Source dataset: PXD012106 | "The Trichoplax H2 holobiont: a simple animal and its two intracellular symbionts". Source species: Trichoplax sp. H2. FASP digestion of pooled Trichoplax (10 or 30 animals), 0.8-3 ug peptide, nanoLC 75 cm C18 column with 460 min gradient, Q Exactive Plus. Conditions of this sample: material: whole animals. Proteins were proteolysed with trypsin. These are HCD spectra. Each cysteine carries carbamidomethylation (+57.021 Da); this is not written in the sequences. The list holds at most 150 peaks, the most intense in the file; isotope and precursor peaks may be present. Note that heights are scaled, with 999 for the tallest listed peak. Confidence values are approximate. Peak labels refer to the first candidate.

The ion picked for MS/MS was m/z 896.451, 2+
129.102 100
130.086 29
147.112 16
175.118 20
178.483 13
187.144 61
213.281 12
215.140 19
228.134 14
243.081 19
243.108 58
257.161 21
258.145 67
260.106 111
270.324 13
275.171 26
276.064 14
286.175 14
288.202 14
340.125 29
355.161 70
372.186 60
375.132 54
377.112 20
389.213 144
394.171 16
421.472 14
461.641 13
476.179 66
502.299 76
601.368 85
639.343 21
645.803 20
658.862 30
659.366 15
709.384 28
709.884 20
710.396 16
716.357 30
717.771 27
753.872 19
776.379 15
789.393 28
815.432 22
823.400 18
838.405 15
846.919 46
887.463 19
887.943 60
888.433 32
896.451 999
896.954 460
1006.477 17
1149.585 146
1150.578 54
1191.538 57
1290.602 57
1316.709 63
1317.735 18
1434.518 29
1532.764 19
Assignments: 147.112 [y1] | 275.171 [y2] | 389.213 [y3] | 502.299 [y4] | 601.368 [y5] | 1316.709 [y11] | 658.862 [y11++] | 709.384 [y12++] | 846.919 [y14++] | 260.106 [b2] | 375.132 [b3] | 476.179 [b4] | 1191.538 [b10] | 1290.602 [b11] | 645.803 [b11++] | 823.400 [b14++] | 129.102 [y1-H2O] | 130.086 [y1-NH3] | 257.161 [y2-H2O] | 258.145 [y2-NH3] | 372.186 [y3-NH3] | 838.405 [y14-NH3++] | 887.943 [parent-NH3++] | 896.451 [parent++] | 228.134 [internal-IN] | 243.108 [internal-NQ] | 276.064 [internal-CD] | 377.112 [internal-CDT] | 716.357 [internal-PDKEFV] | 659.366 [y11++ M+1] | 709.884 [y12++ M+1] | 896.954 [parent++ M+1]
Candidates:
1. VCDTPDKEFVVINQK	99%
Calculated monoisotopic mass: 1790.8873 Da | Matched intensity: 78% | Backbone bonds with an ion: 9 of 14 | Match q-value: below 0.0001 | Source protein: T-complex protein 1 subunit zeta (TRIADDRAFT_38421, B3SAN6) | Protein positions: 281-295 | Measured neutral mass: 1790.887 Da